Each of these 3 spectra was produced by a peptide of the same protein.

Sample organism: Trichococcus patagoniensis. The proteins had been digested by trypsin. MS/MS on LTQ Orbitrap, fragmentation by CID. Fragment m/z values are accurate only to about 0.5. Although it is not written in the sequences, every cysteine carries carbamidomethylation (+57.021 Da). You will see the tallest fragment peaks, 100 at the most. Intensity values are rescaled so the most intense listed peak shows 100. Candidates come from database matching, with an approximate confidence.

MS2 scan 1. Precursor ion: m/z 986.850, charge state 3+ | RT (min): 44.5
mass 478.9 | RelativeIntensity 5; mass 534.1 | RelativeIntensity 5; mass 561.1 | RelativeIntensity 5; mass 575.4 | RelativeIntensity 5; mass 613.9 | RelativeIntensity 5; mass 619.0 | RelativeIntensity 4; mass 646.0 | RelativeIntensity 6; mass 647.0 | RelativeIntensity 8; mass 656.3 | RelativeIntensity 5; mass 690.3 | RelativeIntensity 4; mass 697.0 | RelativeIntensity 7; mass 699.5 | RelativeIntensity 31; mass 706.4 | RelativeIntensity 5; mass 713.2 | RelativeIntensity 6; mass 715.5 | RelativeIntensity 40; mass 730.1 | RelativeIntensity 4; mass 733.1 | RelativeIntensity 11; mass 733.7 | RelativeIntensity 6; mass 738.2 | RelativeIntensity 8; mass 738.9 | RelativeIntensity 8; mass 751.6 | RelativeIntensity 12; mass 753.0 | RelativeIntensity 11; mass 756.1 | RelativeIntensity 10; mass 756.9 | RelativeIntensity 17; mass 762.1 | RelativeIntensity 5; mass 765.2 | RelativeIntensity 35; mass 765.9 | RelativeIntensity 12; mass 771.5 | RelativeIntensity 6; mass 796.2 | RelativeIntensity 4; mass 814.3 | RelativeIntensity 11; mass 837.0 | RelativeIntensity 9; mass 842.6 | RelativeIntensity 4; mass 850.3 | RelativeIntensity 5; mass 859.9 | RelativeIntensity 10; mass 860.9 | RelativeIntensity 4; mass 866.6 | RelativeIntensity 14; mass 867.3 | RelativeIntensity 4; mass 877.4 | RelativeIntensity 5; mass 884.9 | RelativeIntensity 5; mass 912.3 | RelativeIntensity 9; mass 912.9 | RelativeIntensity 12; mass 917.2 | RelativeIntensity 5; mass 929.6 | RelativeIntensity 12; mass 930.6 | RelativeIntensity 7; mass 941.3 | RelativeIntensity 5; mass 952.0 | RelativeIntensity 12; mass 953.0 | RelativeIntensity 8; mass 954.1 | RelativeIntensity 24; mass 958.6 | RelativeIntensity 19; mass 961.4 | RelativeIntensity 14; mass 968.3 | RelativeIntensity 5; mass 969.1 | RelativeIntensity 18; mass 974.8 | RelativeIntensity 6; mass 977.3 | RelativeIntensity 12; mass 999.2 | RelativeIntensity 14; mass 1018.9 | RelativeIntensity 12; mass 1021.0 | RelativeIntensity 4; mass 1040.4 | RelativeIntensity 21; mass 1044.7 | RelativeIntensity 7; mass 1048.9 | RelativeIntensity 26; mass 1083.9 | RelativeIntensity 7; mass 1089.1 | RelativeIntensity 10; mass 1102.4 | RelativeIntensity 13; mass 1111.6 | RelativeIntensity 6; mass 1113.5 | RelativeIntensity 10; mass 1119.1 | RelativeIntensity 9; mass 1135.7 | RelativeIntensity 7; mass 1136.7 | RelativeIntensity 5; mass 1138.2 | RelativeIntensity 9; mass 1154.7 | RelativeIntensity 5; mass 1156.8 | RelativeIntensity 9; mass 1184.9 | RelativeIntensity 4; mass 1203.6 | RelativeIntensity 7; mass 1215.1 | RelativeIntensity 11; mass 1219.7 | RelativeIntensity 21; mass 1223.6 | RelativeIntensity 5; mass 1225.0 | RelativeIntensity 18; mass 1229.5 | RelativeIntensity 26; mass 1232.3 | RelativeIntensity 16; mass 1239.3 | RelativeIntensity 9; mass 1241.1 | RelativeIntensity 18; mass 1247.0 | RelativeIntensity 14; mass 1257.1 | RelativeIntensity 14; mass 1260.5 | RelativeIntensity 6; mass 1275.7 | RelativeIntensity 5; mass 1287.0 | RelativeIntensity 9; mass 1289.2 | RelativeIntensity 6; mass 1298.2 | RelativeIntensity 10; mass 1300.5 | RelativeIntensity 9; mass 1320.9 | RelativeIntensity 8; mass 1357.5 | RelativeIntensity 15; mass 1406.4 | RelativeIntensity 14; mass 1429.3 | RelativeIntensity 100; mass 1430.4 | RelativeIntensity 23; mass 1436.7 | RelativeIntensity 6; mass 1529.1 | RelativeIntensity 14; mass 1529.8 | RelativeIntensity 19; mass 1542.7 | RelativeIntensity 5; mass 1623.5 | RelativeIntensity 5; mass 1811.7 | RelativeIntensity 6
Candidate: QLM(ox)QFKPNVQDAIPIEEVESAESIVK (near certain)
Fragment assignments: y5+ at 575.4, y13++ at 715.5, b13++ at 765.2, b14++ at 814.3, y9+ at 961.4, b18++ at 1048.9, b9+ at 1102.4, b19++ at 1113.5, y11+ at 1219.7, b22++ at 1257.1, b23++ at 1300.5, b24++ at 1357.5, b13+ at 1529.8, y14+ at 1542.7

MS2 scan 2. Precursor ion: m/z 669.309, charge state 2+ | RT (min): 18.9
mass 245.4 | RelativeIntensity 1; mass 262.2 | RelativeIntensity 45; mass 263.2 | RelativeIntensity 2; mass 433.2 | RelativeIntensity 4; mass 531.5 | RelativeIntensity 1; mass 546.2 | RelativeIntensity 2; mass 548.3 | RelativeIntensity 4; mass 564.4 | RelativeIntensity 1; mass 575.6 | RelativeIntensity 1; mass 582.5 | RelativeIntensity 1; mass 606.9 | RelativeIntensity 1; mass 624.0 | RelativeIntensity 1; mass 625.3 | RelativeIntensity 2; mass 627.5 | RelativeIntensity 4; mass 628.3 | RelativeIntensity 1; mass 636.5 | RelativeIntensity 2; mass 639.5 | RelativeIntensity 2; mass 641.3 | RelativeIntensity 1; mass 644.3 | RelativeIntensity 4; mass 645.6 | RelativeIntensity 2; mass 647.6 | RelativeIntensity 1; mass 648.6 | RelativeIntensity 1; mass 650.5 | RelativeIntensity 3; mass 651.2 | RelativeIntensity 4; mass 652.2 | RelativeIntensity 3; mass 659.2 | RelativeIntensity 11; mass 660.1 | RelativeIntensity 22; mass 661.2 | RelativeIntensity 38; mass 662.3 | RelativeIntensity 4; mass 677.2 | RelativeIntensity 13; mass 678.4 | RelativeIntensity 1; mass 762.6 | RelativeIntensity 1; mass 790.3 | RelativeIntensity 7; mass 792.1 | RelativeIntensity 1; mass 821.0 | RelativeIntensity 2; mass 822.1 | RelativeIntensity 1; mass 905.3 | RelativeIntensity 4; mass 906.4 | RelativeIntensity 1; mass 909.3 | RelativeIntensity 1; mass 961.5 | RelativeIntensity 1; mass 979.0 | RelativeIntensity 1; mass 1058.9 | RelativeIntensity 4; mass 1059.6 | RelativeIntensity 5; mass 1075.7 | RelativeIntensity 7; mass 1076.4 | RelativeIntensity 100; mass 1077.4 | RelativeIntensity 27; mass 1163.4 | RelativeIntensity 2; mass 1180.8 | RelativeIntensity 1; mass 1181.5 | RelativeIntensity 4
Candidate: RFELDENGDSR (near certain)
Fragment assignments: y2+ at 262.2, b3+ at 433.2, b4+ at 546.2, y5+ at 548.3, b5-NH3+ at 644.3, y6-H2O+ at 659.2, b5+ at 661.2, b5+ isotope at 662.3, y6+ at 677.2, y6+ isotope at 678.4, b6+ at 790.3, y8+ at 905.3, y8+ isotope at 906.4, b9+ at 1076.4, b9+ isotope at 1077.4, y10+ at 1181.5

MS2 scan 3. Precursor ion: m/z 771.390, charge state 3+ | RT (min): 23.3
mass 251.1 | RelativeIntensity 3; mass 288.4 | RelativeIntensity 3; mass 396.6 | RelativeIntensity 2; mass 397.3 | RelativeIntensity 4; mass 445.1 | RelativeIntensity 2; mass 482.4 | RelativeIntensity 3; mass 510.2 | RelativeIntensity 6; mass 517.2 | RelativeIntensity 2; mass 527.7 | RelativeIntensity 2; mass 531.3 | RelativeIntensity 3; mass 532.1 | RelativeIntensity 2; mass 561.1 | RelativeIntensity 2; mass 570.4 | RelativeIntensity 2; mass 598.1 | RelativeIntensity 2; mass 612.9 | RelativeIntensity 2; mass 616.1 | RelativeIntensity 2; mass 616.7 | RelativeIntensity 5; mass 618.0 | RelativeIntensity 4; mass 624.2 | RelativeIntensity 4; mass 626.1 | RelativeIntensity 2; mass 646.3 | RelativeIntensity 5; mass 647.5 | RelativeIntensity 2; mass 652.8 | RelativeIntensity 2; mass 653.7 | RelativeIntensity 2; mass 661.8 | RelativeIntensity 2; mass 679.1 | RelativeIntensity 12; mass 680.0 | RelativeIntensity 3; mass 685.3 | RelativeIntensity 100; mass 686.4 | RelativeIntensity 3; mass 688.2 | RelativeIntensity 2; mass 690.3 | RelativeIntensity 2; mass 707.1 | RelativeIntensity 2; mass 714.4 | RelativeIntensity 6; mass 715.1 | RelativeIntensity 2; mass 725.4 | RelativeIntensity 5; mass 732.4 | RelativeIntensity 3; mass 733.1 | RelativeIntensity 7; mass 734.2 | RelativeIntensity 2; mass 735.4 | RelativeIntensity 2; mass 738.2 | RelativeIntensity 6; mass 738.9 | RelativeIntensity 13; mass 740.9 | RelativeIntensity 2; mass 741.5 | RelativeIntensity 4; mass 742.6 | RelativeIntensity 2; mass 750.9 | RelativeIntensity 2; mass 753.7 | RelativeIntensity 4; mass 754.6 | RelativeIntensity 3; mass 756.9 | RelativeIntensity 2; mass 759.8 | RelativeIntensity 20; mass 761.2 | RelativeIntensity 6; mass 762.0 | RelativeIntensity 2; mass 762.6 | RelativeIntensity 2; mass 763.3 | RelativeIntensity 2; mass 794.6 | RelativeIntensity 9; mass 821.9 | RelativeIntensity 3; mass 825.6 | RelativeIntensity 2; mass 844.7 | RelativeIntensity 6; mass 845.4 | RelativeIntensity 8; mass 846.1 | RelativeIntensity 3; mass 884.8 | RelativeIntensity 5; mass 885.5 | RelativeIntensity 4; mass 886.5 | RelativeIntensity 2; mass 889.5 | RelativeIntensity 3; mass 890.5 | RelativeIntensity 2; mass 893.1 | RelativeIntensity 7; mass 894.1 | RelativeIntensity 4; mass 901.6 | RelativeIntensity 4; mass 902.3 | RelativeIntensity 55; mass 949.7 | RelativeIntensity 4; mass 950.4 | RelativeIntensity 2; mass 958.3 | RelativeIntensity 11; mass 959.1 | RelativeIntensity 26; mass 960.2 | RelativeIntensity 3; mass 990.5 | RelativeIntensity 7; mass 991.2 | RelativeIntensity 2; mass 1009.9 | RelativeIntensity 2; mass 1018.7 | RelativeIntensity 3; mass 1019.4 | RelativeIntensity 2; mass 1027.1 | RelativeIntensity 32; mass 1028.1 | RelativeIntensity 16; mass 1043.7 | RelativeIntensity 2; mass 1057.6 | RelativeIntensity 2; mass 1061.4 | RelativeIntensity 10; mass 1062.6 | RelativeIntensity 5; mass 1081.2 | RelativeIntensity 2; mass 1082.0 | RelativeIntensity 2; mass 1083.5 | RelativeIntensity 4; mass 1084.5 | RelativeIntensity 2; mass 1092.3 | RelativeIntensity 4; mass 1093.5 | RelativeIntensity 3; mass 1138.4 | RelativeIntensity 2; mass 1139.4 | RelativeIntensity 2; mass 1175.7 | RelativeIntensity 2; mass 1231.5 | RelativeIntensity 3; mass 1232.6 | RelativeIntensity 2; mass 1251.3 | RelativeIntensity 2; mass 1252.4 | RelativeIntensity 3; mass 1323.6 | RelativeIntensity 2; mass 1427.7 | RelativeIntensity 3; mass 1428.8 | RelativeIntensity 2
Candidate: VCHLNTCPVGIATQDETLRK (near certain)
Fragment assignments: b4+ at 510.2, y4+ at 517.2, b5+ at 624.2, y5+ at 646.3, y5+ isotope at 647.5, b12++ at 661.8, y18-H2O+++ at 679.1, y18+++ at 685.3, y13++ at 714.4, b6+ at 725.4, y14++ at 794.6, b7+ at 885.5, b7+ isotope at 886.5, y16++ at 902.3, y17++ at 958.3, y8+ at 990.5, y18++ at 1027.1, y9+ at 1061.4, b19++ at 1083.5, b10+ at 1138.4, b10+ isotope at 1139.4, y11+ at 1231.5, y11+ isotope at 1232.6, y13+ at 1427.7, y13+ isotope at 1428.8

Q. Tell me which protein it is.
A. Glutamate synthase (NADH) large subunit (C8U37_10539, A0A2T5IMV9).